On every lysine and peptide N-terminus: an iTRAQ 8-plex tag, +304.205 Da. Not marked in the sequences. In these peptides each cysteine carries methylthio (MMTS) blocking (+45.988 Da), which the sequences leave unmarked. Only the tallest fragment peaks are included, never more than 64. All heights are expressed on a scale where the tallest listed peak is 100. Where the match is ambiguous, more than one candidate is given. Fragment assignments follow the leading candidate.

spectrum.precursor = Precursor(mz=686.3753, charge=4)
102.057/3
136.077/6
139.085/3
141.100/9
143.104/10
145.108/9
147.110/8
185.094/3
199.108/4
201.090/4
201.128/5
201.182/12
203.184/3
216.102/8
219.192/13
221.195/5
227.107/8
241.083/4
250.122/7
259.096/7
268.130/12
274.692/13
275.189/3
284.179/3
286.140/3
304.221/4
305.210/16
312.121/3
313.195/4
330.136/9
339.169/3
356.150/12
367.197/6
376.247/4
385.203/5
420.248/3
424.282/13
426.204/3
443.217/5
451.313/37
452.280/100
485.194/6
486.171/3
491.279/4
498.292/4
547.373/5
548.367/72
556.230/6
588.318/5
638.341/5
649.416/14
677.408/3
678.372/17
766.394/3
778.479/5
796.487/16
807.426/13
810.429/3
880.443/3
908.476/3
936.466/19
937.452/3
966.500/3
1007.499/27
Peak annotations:
451.313 → y1 +K
548.367 → y2 +P
274.692 → y2 2+
649.416 → y3 +T
796.487 → y4 +F
452.280 → b1 +F
678.372 → b3 +PE
807.426 → b4 +E
936.466 → b5 +E
1007.499 → b6 +A
778.479 → y4-H2O
424.282 → a1
199.108 → internal TP
268.130 → internal PST-H2O
286.140 → internal PST
498.292 → internal PSTVL
305.210 → tag ion
Possible identities:
1. FPEEEAPSTVLSQNLFTPK, 99%
Molecular formula: C111[13C]14H196N28[15N]2O38; Precursor error: -0.6 ppm; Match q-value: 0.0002; Protein match: Dolichyl-diphosphooligosaccharide--protein glycosyltransferase subunit 2 (RPN2, P04844); Location: 505-523; Protein's organism: Homo sapiens; Order taken from the database: P2-E3, P7-L15

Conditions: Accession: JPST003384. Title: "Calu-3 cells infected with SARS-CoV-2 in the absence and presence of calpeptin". Taxon: Homo sapiens. Conditions of this sample: strain: Calu-3; material: cells. The peptides come from proteins digested with trypsin. Source instrument: TripleTOF 5600.